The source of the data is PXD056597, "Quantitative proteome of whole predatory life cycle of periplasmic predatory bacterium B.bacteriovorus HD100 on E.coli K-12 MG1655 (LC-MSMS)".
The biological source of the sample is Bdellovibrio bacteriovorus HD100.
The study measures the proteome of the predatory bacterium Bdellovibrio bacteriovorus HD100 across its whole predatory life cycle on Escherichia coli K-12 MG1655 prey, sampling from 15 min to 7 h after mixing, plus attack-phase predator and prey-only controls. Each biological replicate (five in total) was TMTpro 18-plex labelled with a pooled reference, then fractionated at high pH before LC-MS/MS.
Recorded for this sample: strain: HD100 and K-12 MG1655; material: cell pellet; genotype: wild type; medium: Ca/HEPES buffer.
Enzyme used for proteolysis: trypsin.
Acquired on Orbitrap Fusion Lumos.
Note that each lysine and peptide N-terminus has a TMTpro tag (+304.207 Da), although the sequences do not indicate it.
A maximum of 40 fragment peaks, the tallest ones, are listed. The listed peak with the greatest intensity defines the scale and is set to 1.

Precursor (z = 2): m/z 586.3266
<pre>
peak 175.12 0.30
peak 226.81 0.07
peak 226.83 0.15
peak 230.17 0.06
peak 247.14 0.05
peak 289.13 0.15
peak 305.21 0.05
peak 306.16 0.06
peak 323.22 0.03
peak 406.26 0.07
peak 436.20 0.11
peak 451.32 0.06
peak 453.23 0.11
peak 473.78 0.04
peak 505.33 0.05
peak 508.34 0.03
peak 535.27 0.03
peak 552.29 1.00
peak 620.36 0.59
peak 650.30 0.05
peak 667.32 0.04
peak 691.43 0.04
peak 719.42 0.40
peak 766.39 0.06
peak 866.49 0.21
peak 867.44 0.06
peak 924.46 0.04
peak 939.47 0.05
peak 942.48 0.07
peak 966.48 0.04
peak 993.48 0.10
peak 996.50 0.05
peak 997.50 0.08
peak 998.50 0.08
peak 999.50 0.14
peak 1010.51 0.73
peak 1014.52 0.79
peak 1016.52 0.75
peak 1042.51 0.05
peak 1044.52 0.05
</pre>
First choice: TVDVFMR
How sure: 99%
Elemental formula: C46[13C]7H87N11[15N]2O14S
Theoretical neutral mass: 1170.6392 Da
Precursor mass error: -0.4 ppm
Bond coverage: 6 of 6
Protein: Cation efflux system protein, AcrB/AcrD/AcrF family protein (Bd2226, Q6ML00)
Residues: 725-731
Organism: Bdellovibrio bacteriovorus
Observed mass: 1170.639 Da
Order not shown by the fragments: none
Interpreted peaks: 175.12: y1, 247.14: int VF, 289.13: y2-17, 305.21: intact tag, 306.16: y2, 406.26: b1, 436.20: y3-17, 453.23: y3, 505.33: b2, 535.27: y4-17, 552.29: y4, 620.36: b3, 650.30: y5-17, 667.32: y5, 691.43: a4, 719.42: b4, 766.39: y6, 866.49: b5